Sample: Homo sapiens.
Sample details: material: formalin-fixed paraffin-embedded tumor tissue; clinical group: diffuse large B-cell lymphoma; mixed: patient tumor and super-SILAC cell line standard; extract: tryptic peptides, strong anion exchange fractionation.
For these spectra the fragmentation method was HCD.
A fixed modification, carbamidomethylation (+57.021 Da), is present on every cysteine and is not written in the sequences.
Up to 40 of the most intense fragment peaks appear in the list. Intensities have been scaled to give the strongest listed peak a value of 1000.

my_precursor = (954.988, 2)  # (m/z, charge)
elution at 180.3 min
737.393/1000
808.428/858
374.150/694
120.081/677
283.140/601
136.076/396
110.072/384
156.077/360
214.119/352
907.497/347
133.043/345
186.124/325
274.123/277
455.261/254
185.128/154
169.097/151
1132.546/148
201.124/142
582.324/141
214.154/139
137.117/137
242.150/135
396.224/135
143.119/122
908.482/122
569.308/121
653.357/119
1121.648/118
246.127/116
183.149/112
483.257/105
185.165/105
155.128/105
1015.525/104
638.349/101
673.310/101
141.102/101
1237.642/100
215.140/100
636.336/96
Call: NVCLWDTLVAPANSLVH
Conf.: 0.99
PTMs: only the fixed ones; Chemical formula: C85H133N23O25S; Calculated monoisotopic mass: 1907.9564 Da; Share of listed intensity explained: 70%; Bonds covered: 10 of 16; Protein match: DmX-like protein 1 (DMXL1, Q9Y485); Residues: 2864-2880; Protein's organism: Homo sapiens; Precursor neutral mass: 1907.961 Da; Order taken from the database: N1-V2, L4-W5, T7-L8, P11-A12, S14-V16
Interpreted peaks: y7 = 737.393, y8 = 808.428, b3 = 374.150, int. PAN = 283.140, immonium H = 110.072, y1 = 156.077, b2 = 214.119, y9 = 907.497, immonium C(cam) = 133.043, a2 = 186.124, int. CL = 274.123, y4 = 455.261, int. AP = 169.097, int. SL = 201.124, int. PANSLV = 582.324, y5 = 569.308, y11 = 1121.648, int. CL-CO = 246.127, int. PANSL = 483.257, b5 = 673.310, int. AP-CO = 141.102, int. TL = 215.140